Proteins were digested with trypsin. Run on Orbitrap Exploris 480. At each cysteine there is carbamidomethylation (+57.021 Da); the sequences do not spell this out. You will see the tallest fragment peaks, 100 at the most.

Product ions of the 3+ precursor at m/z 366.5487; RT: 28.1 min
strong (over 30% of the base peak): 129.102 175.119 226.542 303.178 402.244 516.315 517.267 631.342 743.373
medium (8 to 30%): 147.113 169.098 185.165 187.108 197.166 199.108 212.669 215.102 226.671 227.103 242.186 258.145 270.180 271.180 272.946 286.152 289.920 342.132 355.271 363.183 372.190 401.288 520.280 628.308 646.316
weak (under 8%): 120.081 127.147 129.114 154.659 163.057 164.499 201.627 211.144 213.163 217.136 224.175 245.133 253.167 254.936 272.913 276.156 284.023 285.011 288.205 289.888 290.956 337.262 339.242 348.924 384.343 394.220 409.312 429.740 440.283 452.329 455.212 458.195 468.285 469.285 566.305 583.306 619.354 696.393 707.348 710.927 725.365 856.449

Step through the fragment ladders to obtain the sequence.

Neutral precursor mass: 1096.624 Da, from m/z 366.5487 at charge 3+.

y ions read from the C-terminal end; the starting point is water plus a proton (19.018):
y1 175.119: +156.101 = R
y2 303.178: +128.059 = Q
y3 402.244: +99.066 = V
y4 517.267: +115.023 = D
y5 646.316: +129.049 = E
y6 743.373: +97.057 = P
y7 856.449: +113.076 = L/I
How far from the last y ion to MH+? 241.18 = a gap, perhaps K + L/I

For the b series, read from the N-terminus and start from a proton (1.007):
b2 242.186: +241.179 = a gap, perhaps K + L/I
b3 355.271: +113.085 = L/I
b4 452.329: +97.058 = P
b6 696.393: +244.064 = a gap, perhaps D + E
MH+ less water exceeds the last b ion by 383.23, corresponding to a gap of unknown composition

Reading, N- to C-terminus: [gap 241.179]LPEDVQR (unresolved stretches are given as masses). I and L are not distinguished.

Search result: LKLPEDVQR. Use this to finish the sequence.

LK accounts for the 241.179 gap (calc. 241.179).
Peptide mass: 1096.624 Da (calculated).

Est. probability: 0.99
Labelled peaks:
* 175.119 = y(1)
* 303.178 = y(2)
* 402.244 = y(3)
* 201.627 = y(3) 2+
* 517.267 = y(4)
* 646.316 = y(5)
* 743.373 = y(6)
* 372.190 = y(6) 2+
* 856.449 = y(7)
* 242.186 = b(2)
* 355.271 = b(3)
* 452.329 = b(4)
* 696.393 = b(6)
* 286.152 = y(2)-NH3
* 628.308 = y(5)-H2O
* 725.365 = y(6)-H2O
* 363.183 = y(6)-H2O 2+
* 224.175 = b(2)-H2O
* 337.262 = b(3)-H2O
* 339.242 = KLP internal
* 342.132 = PED internal
* 455.212 = LPED internal
* 468.285 = KLPE internal
* 129.114 = R immonium